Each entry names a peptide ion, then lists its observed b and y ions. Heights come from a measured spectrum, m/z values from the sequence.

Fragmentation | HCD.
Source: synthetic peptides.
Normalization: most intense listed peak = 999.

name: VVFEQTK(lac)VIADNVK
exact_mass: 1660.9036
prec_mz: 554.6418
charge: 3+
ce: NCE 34
mz: [147.113,199.144,246.181,330.190,346.213,360.224,452.742,475.251,475.255,479.782,546.288,603.314,659.372,704.361,758.441,904.477,958.557,1059.604,1187.663,1187.667]
height: [149,350,100,34,76,137,20,325,325,21,872,96,999,86,636,55,108,85,19,19]
ann: ["y1","b2","y2","y6(2+)","b3","y3","b7(2+)","y4","b4","y8(2+)","y5","b5","y6","b6","y7","b7","y8","y9","y10","b10"]

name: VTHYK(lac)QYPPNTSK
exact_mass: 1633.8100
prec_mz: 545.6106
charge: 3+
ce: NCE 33
mz: [147.113,201.123,234.145,273.648,322.174,335.193,338.182,351.184,403.706,415.214,449.235,496.745,501.246,546.288,643.341,701.362,717.854,806.404,829.420,992.484,1297.642]
height: [34,13,26,18,227,55,116,71,5,73,37,18,103,454,999,210,6,83,441,75,5]
ann: ["y1","b2","y2","y5(2+)","y6(2+)","y3","b3","b5(2+)","y7(2+)","b6(2+)","y4","b7(2+)","b4","y5","y6","b5","y11(2+)","y7","b6","b7","y10"]

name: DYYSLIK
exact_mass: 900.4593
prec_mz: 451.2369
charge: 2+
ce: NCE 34
mz: [147.113,260.197,279.098,373.281,442.161,460.313,623.376]
height: [602,578,195,153,49,602,999]
ann: ["y1","y2","b2","y3","b3","y4","y5"]

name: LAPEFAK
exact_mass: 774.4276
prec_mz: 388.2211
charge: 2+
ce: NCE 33
mz: [147.113,185.128,218.150,282.181,296.160,331.679,365.218,494.261,591.314,662.351]
height: [520,423,513,18,748,9,999,588,979,158]
ann: ["y1","b2","y2","b3","y5(2+)","y6(2+)","y3","y4","y5","y6"]

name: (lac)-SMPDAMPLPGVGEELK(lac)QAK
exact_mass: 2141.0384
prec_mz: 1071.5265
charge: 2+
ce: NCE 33
mz: [147.113,218.150,346.208,546.325,614.333,659.409,788.451,917.494,974.515,1073.584,1130.605,1227.658,1340.742,1437.795]
height: [78,84,127,166,94,84,128,32,248,44,71,999,33,509]
ann: ["y1","y2","y3","y4","y11(2+)","y5","y6","y7","y8","y9","y10","y11","y12","y13"]

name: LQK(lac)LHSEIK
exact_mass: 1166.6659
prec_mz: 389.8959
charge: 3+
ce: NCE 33
mz: [147.113,242.150,260.197,307.169,442.266,454.745,463.769,476.271,613.330,726.414,908.484,926.531]
height: [999,91,637,147,121,27,107,535,461,270,38,54]
ann: ["y1","b2","y2","y5(2+)","b3","b7(2+)","y7(2+)","y4","y5","y6","b7","y7"]

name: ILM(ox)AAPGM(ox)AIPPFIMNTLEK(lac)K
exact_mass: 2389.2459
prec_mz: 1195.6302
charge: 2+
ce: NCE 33
mz: [147.113,227.175,347.229,374.211,445.248,476.271,516.285,589.356,690.403,695.376,804.446,817.395,888.432,935.487,973.510,1001.516,1048.571,1082.546,1195.639,1292.692,1389.745,1502.829,1573.866,1874.975]
height: [9,32,55,108,96,23,85,15,25,15,56,24,35,64,8,22,34,11,9,67,999,45,28,60]
ann: ["y1","b2","y2","b3","b4","y3","b5","y4","y5","y11(2+)","y6","b8","b9","y7","y17(2+)","b10","y8","y19(2+)","y9","y10","y11","y12","y13","y16"]

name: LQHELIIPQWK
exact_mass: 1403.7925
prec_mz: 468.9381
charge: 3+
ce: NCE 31
mz: [147.113,242.150,254.629,279.655,333.192,336.197,367.713,379.209,424.255,461.251,508.251,558.303,582.332,621.336,671.388,734.420,847.504,944.556]
height: [180,116,11,323,433,32,6,63,12,86,221,999,93,500,135,495,10,5]
ann: ["y1","b2","b4(2+)","y4(2+)","y2","y5(2+)","b6(2+)","b3","b7(2+)","y3","b4","y4","y9(2+)","b5","y5","b6","b7","b8"]

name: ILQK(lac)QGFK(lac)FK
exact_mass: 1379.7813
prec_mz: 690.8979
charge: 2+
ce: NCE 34
mz: [147.113,227.175,294.181,355.234,494.297,513.785,555.350,577.814,634.356,641.366,683.409,698.387,740.430,826.446,887.499,1026.562,1154.620,1267.704]
height: [226,341,486,225,531,55,84,43,36,196,14,933,15,591,14,999,437,160]
ann: ["y1","b2","y2","b3","y3","y7(2+)","b4","y8(2+)","y9(2+)","y4","b5","y5","b6","y6","b7","y7","y8","y9"]

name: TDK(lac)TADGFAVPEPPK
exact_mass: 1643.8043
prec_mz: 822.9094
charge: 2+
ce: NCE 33
mz: [147.113,217.082,244.166,341.218,417.198,470.261,490.222,518.246,567.314,589.283,666.382,704.310,737.419,884.488,941.509,979.437,1056.536,1078.505,1127.573,1228.621]
height: [79,46,147,999,226,20,12,50,437,24,60,10,68,37,110,17,107,12,157,130]
ann: ["y1","b2","y2","y3","b3","y4","b9(2+)","b4","y5","b5","y6","b6","y7","y8","y9","b9","y10","b10","y11","y12"]

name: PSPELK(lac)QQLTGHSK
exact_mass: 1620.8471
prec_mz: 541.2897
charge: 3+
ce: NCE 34
mz: [147.113,185.092,234.145,265.140,282.145,362.697,371.204,411.187,428.225,490.756,524.271,529.273,549.799,606.341,642.357,670.862,719.388,724.388,762.904,770.416,852.446,898.474,980.505,1098.590,1194.636,1211.674,1340.717]
height: [385,539,330,86,47,128,236,432,472,76,566,999,53,112,871,49,330,366,90,392,119,286,57,240,52,206,64]
ann: ["y1","b2","y2","y5(2+)","b3","b6(2+)","y3","b4","y4","b8(2+)","b5","y5","y9(2+)","y10(2+)","y6","y11(2+)","y12(2+)","b6","y13(2+)","y7","b7","y8","b8","y9","b10","y10","y11"]

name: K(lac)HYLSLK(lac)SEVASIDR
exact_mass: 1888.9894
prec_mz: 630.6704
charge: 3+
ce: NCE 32
mz: [175.119,290.146,338.182,395.209,438.725,490.262,501.246,507.785,561.299,660.367,665.356,744.391,789.410,814.446,845.444,858.446,876.442,1014.562,1076.558,1101.594,1329.705]
height: [999,92,332,87,62,241,84,47,610,518,156,90,82,125,33,67,529,101,63,30,17]
ann: ["y1","y2","b2","y7(2+)","y8(2+)","y4","b3","b7(2+)","y5","y6","b10(2+)","b12(2+)","y7","b6","y14(2+)","b14(2+)","y8","b7","y9","b8","b10"]